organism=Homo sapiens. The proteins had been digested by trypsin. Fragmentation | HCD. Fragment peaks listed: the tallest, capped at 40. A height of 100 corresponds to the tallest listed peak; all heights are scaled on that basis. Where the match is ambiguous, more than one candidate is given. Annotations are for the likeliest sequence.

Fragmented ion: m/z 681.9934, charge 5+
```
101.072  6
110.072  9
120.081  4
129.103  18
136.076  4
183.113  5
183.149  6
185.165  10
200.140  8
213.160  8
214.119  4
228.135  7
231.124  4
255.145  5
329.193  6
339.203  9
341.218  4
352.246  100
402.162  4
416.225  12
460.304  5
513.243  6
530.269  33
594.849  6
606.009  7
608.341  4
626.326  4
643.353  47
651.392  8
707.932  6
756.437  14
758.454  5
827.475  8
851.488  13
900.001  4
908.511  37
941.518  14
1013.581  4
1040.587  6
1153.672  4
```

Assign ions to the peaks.
y3 (329.19), y4 (416.23), y5 (530.27), y6 (643.35), y7 (756.44), y8 (827.48), y9 (941.52), y10 (1040.59), y11 (1153.67), b2 (213.16), b10++ (594.85), b11++ (651.39), b12++ (707.93), b13++ (758.45), b15++ (851.49), b16++ (908.51), b16+++ (606.01), b18++ (1013.58), y2-NH3 (255.15), y5-NH3 (513.24), y6-NH3 (626.33), b4-H2O (460.30), b16-NH3++ (900.00), a2 (185.17), internal QV-CO (200.14), internal VN (214.12), internal QV (228.14), internal PLQ (339.20), internal LQV (341.22), internal TGEN (402.16), immonium Q (101.07), immonium H (110.07), immonium F (120.08)

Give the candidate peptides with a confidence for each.
IVKHAFEIIHLLTGENPLQVLVNAIINSGPR (prob. 99%)

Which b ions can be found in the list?
b2, b10, b11, b12, b13, b15, b16 and b18.

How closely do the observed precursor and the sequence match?
Referenced to the computed m/z of 681.9932, the error is +0.3 ppm.